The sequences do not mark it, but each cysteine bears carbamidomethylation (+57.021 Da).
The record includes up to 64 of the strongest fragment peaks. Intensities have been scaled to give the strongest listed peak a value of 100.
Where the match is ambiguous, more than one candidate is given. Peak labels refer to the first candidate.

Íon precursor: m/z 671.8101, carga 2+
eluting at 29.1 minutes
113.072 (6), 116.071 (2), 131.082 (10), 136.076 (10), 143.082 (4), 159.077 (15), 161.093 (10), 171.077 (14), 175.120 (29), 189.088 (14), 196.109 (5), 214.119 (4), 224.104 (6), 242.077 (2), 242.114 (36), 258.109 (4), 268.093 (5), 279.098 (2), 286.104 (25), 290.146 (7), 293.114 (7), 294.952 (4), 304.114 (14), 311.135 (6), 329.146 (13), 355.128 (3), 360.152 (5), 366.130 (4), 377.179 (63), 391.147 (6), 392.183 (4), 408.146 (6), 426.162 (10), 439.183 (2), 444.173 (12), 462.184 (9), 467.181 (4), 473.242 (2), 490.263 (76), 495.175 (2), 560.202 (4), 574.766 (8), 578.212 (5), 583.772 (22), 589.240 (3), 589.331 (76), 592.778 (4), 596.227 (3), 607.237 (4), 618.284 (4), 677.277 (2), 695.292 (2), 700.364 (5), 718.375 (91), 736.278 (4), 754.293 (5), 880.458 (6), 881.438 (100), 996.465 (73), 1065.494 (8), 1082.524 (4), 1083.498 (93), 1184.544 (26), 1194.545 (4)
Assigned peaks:
881.44: y7
1083.50: y9
718.38: y6
589.33: y5
490.26: y4
996.47: y8
377.18: y3
242.11: b3-18
175.12: y1
1184.54: y10
286.10: TSD-18 internal
583.77: y10-18^2+
159.08: b2
304.11: TSD internal
189.09: ST internal
171.08: ST-18 internal
329.15: b4-18
444.17: b5-18
161.09: ST-28 internal
131.08: a2
136.08: immonium Y
462.18: b5
1065.49: y9-18
290.15: y2
293.11: YQ[+0.9840] internal
391.15: STSD internal
700.36: y6-18
754.29: b7
360.15: y3-17
467.18: TSDY internal
366.13: SDY internal
592.78: y10^2+
392.18: YQ[+0.9840]V internal
607.24: b6-18
736.28: b7-18
279.10: DY internal
495.18: SDYQ[+0.9840] internal
Possible peptides:
  ASTSDYQ[+0.9840]VISDR, 0.99
Mods: deamidation on Q7
Elemental formula: C55H87N15O24
Calculated mass: 1341.6048 Da
Share of listed intensity explained: 88%
Protein's organism: Homo sapiens

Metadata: The sample derives from Homo sapiens. Digestion was done with trypsin. Ions fragmented via HCD.